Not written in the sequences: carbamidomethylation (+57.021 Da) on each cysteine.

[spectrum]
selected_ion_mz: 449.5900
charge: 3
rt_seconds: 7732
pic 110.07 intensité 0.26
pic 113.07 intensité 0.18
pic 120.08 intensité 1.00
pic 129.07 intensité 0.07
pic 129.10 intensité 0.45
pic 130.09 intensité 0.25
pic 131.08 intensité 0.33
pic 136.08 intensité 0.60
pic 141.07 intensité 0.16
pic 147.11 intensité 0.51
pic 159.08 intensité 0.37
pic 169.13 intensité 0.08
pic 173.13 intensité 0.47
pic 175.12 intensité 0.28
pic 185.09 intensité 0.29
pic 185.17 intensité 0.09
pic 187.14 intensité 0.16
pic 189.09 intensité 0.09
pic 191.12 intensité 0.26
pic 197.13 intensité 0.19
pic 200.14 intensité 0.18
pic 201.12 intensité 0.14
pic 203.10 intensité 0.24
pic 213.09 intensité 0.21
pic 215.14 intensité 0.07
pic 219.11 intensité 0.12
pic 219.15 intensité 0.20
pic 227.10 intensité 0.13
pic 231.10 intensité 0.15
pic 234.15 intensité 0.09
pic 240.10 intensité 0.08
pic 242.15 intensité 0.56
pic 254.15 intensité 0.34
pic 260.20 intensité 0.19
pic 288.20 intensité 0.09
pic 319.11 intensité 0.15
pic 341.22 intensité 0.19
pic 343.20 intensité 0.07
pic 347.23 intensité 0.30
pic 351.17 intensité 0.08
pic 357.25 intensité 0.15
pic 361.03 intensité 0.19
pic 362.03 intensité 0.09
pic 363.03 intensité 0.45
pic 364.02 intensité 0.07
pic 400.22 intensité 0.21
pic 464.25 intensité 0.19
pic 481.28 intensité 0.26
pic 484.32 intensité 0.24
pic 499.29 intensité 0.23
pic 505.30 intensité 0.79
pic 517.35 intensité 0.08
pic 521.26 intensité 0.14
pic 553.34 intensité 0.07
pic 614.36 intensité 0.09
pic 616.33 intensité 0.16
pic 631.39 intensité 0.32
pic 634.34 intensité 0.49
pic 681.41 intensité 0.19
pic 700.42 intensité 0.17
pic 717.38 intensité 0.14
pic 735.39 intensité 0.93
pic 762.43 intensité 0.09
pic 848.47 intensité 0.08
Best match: GTIQVITQ[Deamidated]GTSLK (confident, 99%)
Modifications: deamidation on Q8 | Formula: C58H103N15O21 | Cleavages seen: 9 of 12 | Organism: Homo sapiens | Observed mass: 1345.748 Da | Order not fixed by the main ion series: G1-T2, I3-Q4, G9-T10
Assignments: 129.10 is y1-H2O, 130.09 is y1-NH3, 131.08 is a2, 141.07 is b2-H2O, 147.11 is y1, 159.08 is b2, 254.15 is b3-H2O, 260.20 is y2, 341.22 is int. IQV, 343.20 is int. TIQ, 347.23 is y3, 400.22 is b4, 481.28 is b5-H2O, 499.29 is b5, 505.30 is y5, 616.33 is y6-H2O, 634.34 is y6, 717.38 is y7-H2O, 735.39 is y7, 848.47 is y8

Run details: The specimen is from Homo sapiens. Recorded for this sample: strain: HEK293T; material: cells; method: Q Exactive, data-dependent MS/MS. The digest was prepared with trypsin. These are HCD spectra.